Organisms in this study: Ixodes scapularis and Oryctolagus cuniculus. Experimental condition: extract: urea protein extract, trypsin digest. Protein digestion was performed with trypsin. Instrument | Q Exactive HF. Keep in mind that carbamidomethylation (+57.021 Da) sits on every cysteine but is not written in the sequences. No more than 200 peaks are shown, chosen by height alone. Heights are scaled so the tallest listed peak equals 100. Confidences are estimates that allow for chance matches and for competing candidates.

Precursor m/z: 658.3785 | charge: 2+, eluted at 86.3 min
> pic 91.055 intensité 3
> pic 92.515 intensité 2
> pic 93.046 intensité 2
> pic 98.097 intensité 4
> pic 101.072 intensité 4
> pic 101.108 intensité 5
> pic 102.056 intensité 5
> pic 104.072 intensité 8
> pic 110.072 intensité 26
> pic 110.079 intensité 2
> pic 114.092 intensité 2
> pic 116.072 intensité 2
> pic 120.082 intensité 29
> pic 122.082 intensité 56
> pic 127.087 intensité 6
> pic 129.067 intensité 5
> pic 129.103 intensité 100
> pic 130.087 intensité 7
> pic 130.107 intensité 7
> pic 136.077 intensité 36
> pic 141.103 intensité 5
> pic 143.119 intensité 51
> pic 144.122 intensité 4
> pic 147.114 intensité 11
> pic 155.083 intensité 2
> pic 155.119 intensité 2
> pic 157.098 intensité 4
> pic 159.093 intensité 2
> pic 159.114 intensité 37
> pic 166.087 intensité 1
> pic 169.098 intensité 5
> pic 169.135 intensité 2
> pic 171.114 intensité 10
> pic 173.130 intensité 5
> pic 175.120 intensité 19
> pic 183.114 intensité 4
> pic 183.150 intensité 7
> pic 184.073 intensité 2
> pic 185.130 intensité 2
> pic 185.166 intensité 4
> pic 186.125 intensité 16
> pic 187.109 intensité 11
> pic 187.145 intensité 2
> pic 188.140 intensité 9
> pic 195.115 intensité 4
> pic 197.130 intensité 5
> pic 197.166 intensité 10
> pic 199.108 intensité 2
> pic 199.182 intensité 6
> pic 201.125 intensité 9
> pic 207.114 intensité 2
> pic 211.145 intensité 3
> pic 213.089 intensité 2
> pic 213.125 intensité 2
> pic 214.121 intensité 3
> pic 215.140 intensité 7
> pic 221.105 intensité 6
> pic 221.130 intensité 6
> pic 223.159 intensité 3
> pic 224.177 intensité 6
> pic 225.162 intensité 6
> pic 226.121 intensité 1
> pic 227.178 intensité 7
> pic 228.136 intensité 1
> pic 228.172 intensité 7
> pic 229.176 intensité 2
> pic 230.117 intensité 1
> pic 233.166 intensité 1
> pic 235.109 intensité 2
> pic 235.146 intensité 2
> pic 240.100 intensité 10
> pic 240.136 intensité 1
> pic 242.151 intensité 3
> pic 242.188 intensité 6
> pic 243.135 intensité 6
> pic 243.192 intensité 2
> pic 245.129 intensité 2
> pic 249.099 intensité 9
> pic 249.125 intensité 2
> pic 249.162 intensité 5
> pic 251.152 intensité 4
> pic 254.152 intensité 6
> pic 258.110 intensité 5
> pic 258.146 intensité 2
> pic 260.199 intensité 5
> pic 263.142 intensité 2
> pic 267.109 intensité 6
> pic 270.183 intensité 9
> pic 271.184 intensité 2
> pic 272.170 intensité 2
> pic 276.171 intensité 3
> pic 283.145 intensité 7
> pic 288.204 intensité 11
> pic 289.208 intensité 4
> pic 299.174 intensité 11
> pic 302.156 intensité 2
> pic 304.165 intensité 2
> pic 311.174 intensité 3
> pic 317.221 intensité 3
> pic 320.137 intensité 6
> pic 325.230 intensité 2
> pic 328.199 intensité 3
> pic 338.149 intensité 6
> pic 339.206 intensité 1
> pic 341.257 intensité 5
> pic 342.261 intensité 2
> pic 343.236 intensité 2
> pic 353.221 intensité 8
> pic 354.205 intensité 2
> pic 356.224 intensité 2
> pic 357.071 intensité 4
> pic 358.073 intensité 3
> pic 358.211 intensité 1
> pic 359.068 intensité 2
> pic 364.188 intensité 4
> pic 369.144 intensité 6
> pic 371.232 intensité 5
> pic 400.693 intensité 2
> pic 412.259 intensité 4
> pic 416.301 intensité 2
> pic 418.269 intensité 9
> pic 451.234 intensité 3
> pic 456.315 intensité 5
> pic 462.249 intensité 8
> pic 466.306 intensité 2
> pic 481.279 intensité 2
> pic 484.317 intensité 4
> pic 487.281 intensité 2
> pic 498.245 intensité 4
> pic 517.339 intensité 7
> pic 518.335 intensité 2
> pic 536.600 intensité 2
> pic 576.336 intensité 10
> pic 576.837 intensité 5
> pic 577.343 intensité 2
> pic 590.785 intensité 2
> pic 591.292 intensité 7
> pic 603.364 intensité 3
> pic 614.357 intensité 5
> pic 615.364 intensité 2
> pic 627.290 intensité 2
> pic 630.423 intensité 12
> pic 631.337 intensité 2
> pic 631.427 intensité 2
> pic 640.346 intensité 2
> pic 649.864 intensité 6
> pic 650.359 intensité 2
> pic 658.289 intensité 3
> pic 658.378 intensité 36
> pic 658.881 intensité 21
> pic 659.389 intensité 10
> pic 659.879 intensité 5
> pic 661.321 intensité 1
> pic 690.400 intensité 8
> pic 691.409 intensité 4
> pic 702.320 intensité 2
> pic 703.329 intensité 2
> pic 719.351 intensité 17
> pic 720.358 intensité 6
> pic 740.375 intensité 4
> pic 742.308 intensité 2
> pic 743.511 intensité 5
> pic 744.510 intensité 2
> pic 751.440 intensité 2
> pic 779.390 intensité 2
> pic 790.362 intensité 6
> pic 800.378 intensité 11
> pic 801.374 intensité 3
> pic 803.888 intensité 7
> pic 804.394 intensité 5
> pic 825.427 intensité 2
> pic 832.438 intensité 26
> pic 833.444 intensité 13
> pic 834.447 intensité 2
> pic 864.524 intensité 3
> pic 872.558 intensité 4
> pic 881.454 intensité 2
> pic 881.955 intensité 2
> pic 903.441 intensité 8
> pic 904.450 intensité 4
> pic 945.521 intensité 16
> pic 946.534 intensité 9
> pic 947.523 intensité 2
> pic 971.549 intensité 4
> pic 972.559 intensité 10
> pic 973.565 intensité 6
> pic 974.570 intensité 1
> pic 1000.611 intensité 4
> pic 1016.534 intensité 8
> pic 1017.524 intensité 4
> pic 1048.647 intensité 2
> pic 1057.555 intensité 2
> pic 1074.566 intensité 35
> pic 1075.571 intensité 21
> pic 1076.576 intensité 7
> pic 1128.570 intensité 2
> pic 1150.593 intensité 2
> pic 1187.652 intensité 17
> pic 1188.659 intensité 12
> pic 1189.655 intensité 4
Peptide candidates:
* KLEIIQEWTR (confidence 99%)
Modified residues: none | Elemental formula: C60H98N16O17 | Calculated mass: 1314.7296 Da | Error: +9.8 ppm | Backbone bonds with an ion: 9 of 9 | Precursor neutral mass: 1314.742 Da | Stretches of unproven order: none
Fragment ions: [(101.07, "imm(Q)"), (101.11, "a1+"), (102.06, "imm(E)"), (159.09, "imm(W)"), (175.12, "y1+"), (224.18, "b2-H2O+"), (225.16, "b2-NH3+"), (242.19, "b2+"), (243.19, "b2+ 13C"), (276.17, "y2+"), (343.24, "a3+"), (353.22, "b3-H2O+"), (354.21, "b3-NH3+"), (371.23, "b3+"), (462.25, "y3+"), (466.31, "b4-H2O+"), (484.32, "b4+"), (591.29, "y4+"), (649.86, "precursor-NH3++"), (658.38, "precursor++"), (658.88, "precursor++ 13C"), (702.32, "y5-NH3+"), (703.33, "y5-NH3+ 13C"), (719.35, "y5+"), (720.36, "y5+ 13C"), (832.44, "y6+"), (833.44, "y6+ 13C"), (834.45, "y6+ 13C2"), (945.52, "y7+"), (1074.57, "y8+"), (1075.57, "y8+ 13C"), (1076.58, "y8+ 13C2"), (1187.65, "y9+"), (1188.66, "y9+ 13C"), (1189.66, "y9+ 13C2")]
Likely interfering peptide: EHALLAYTLGVK/2 at m/z 657.88, with y1+ 147.11, b2+ 267.11, b3+ 338.15, b4+ 451.23, y5+ 517.34, y7+ 751.44, y8+ 864.52, y10+ 1048.65